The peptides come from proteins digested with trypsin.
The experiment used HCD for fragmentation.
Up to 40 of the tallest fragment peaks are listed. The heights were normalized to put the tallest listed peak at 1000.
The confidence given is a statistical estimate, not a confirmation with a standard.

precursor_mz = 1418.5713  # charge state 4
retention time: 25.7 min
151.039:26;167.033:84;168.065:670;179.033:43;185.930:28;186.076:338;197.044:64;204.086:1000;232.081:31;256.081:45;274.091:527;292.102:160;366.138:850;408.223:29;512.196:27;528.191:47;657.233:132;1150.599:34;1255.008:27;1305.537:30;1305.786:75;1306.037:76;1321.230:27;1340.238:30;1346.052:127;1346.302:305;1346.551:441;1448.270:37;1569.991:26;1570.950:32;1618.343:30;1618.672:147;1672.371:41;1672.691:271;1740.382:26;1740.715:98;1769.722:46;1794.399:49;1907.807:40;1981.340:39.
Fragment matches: no ion series assigned
ID: unidentified